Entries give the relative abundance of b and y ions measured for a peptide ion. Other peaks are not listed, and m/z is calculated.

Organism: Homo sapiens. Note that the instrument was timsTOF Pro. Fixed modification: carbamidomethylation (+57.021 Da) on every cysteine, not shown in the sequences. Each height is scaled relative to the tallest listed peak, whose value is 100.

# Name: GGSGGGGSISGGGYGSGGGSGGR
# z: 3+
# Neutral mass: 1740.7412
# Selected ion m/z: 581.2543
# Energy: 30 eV
m/z	relative abundance	label
968.418	100.0	y12
547.258	95.9	y7
630.284	94.5	b9
831.359	87.7	b12
774.338	75.3	b11
490.237	72.6	y6
430.168	68.5	b7
691.312	67.1	y9
888.381	34.3	b13
634.290	28.8	y8

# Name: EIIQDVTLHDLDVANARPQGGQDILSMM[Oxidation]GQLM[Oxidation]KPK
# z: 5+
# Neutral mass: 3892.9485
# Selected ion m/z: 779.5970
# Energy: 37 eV
m/z	relative abundance	label
372.261	100.0	y3
1182.568	92.8	y10
484.277	81.7	b4
874.447	68.9	b16^2
591.788	66.7	y10^2
696.854	48.3	b12^2
409.234	44.4	y7^2
243.134	43.9	b2
760.439	42.8	y6
781.907	40.6	b14^2
964.495	40.6	y8
1277.674	37.8	b11
947.465	33.3	y17^2
244.166	31.1	y2
632.380	31.1	y5
519.296	30.6	y4
817.460	28.9	y7
1109.561	25.6	y20^2
1164.589	21.7	b10
599.304	12.2	b5
1166.582	11.1	y21^2

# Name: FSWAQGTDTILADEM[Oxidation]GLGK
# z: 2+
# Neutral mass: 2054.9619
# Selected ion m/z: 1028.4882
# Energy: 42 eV
m/z	relative abundance	label
421.187	100.0	b3
949.466	65.7	y9
836.382	64.7	y8
650.318	54.2	y6
204.134	53.0	y2
765.345	50.3	y7
620.283	46.7	b5
1062.550	42.8	y10
492.224	39.2	b4
521.275	27.7	y5
235.108	24.4	b2
1163.598	23.8	y11
778.352	20.8	b7
1107.510	20.2	b10
1564.752	19.6	y15
1635.789	16.0	y16
374.240	15.1	y4
994.427	14.5	b9
1436.694	14.2	y14
1220.595	13.3	b11
317.218	12.6	y3
677.304	11.7	b6
893.379	11.7	b8
1291.632	7.2	b12
1535.701	7.2	b14
1406.659	6.6	b13
1278.625	6.3	y12

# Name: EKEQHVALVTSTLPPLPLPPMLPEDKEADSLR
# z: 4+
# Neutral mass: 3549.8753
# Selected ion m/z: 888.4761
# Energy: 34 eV
m/z	relative abundance	label
1058.061	100.0	y19^2
961.009	71.2	y17^2
409.722	70.2	y7^2
799.398	69.2	y14^2
662.349	62.6	b12^2
718.891	59.6	b13^2
767.417	59.6	b14^2
1114.603	58.1	y20^2
580.283	52.0	y10^2
568.309	47.5	b10^2
690.342	42.4	y6
652.305	37.4	b5
751.373	29.8	b6
933.464	28.3	y8
636.825	27.8	y11^2
935.495	27.3	b8
818.437	22.2	y7
904.467	20.2	y16^2
375.235	18.7	y3
822.410	17.2	b7
1500.736	9.6	y13

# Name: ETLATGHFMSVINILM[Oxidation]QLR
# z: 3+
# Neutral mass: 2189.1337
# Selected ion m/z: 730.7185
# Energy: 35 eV
m/z	relative abundance	label
416.262	100.0	y3
676.381	95.0	y5
757.887	68.3	b14^2
710.347	55.0	b7
563.297	43.3	y4
814.429	41.7	b15^2
857.415	39.2	b8
1031.053	35.0	y18^2
1401.683	34.2	b13
789.465	32.5	y6
903.508	10.8	y7

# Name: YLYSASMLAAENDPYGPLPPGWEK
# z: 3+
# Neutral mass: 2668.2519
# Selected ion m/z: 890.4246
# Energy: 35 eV
m/z	relative abundance	label
713.362	100.0	y6
620.822	95.2	y11^2
616.309	55.6	y5
357.184	54.0	y6^2
980.520	49.7	y9
816.360	45.5	b7
490.764	41.3	y9^2
572.295	40.2	y10^2
440.218	38.1	b3
1071.518	37.0	b10
598.287	36.5	b5
277.155	36.0	b2
1000.481	36.0	b9
462.253	35.4	y8^2
1200.561	35.4	b11
923.499	33.3	y8
929.444	33.3	b8
685.319	32.3	b6
835.396	27.0	y15^2
735.357	26.5	y13^2
519.256	25.9	y4
1429.630	23.8	b13
927.457	20.1	y17^2
1240.636	15.3	y11
1143.583	11.1	y10
678.335	4.8	y12^2
826.446	4.8	y7

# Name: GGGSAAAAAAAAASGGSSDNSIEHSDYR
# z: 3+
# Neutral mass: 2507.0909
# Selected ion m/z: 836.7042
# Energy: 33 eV
m/z	relative abundance	label
983.430	100.0	y20^2
1054.467	65.4	y22^2
876.875	57.0	y17^2
543.252	56.5	b8
984.936	53.6	b24^2
614.289	48.1	b9
947.912	47.3	y19^2
805.838	45.6	y15^2
733.811	45.1	y13^2
472.215	43.9	b7
540.241	42.6	y4
330.141	42.2	b5
1089.986	41.4	y23^2
756.363	40.5	b11
762.321	38.4	y14^2
453.209	36.7	y3
806.343	35.9	y6
1125.505	35.9	y24^2
401.178	35.0	b6
661.784	34.2	y11^2
919.427	34.2	y7
841.356	33.8	y16^2
912.393	30.0	y18^2
898.438	27.9	b13
677.300	24.9	y5
685.326	23.6	b10
1018.949	22.4	y21^2
827.401	20.3	b12
338.182	15.2	y2
560.755	3.8	y9^2

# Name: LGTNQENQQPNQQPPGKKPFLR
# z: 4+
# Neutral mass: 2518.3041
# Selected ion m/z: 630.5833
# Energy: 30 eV
m/z	relative abundance	label
753.931	100.0	y13^2
514.262	66.7	b5
386.203	61.9	b4
1039.641	61.4	y9
643.305	55.0	b6
532.324	49.7	y4
520.324	49.2	y9^2
885.406	49.2	b8
705.404	39.7	y12^2
435.271	38.1	y3
471.798	38.1	y8^2
660.419	37.0	y5
881.989	34.4	y15^2
845.536	28.6	y7
942.588	26.5	y8
757.348	5.8	b7

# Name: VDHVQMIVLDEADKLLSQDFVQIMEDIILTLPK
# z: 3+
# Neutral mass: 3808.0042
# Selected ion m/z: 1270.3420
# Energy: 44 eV
m/z	relative abundance	label
1285.744	100.0	y11
458.297	98.0	y4
912.576	83.5	y8
244.166	71.8	y2
1149.078	70.8	b20^2
1198.612	53.4	b21^2
910.485	51.5	b16^2
571.381	44.7	y5
451.230	43.7	b4
710.329	30.1	b6
823.413	24.3	b7

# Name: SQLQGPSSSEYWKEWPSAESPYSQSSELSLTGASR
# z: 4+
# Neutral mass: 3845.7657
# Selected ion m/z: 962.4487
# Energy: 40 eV
m/z	relative abundance	label
491.257	100.0	y5
791.889	94.3	y15^2
390.210	83.8	y4
618.315	73.3	y12^2
1350.596	68.6	b12
661.831	66.7	y13^2
872.411	53.3	b9
804.457	52.4	y8
329.182	46.7	b3
604.341	38.1	y6
691.373	34.3	y7
804.370	32.4	b14^2
933.500	29.5	y9
1164.517	29.5	b11
1107.564	20.9	y11